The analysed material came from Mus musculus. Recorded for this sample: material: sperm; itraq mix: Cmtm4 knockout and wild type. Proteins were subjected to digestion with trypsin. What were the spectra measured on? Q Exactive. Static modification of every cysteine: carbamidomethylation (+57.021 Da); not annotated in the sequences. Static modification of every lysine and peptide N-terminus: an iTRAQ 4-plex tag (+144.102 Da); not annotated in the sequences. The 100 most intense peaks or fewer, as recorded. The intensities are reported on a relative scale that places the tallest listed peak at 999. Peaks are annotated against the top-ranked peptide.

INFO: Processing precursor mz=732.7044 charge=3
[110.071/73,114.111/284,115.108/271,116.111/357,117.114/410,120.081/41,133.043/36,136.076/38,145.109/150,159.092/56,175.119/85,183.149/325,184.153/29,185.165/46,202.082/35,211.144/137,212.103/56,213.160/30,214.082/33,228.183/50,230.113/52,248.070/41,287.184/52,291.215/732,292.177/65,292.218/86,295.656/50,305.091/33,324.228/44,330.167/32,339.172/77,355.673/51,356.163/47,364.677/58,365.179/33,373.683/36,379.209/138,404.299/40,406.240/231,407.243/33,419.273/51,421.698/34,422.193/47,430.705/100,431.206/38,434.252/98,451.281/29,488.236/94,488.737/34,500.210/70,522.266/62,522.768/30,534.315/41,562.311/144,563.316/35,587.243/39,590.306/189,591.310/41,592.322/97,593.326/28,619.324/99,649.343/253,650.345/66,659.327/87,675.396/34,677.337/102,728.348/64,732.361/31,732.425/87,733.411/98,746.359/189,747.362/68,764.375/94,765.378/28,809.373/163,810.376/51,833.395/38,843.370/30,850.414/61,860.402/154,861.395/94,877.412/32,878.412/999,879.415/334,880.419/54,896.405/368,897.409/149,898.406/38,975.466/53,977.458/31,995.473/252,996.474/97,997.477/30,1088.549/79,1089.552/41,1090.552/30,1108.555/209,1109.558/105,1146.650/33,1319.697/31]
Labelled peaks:
878.412: b7
291.215: y1
117.114: reporter
896.405: y6
116.111: reporter
879.415: b7 M+1
183.149: internal PI-CO
114.111: reporter
115.108: reporter
649.343: y4
995.473: y7
406.240: y2
1108.555: y8
590.306: b4
746.359: b6-H2O
809.373: y5
860.402: b7-H2O
145.109: whole tag
897.409: y6 M+1
562.311: a4
379.209: b2
211.144: internal PI
1109.558: y8 M+1
677.337: b5
592.322: y3
996.474: y7 M+1
764.375: b6
659.327: b5-H2O
292.218: y1 M+1
1088.549: b9
500.210: internal PNSSN
747.362: b6-H2O M+1
650.345: y4 M+1
292.177: b1
850.414: a7
212.103: internal PN
159.092: imm W
880.419: b7 M+2
975.466: b8
810.376: y5 M+1
185.165: internal IV-CO
324.228: internal PII
1089.552: b9 M+1
591.310: b4 M+1
248.070: internal SC
120.081: imm F
898.406: y6 M+2
133.043: imm C(cam)
563.316: a4 M+1
202.082: internal NS
305.091: internal SCG
407.243: y2 M+1
977.458: y7-H2O
997.477: y7 M+2
213.160: internal IV
1090.552: b9 M+2
184.153: internal PI-CO M+1
593.326: y3 M+1
765.378: b6 M+1
Possible sequences:
* FSPNSSNPIIVSCGWDK - very high
PTMs: only the fixed ones; Elemental formula: C92[13C]6H150N24[15N]2O29S; Error: -0.5 ppm; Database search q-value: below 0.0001; Protein: Small ribosomal subunit protein RACK1 (Rack1, P68040); Protein positions: 156-172; Observed mass: 2195.091 Da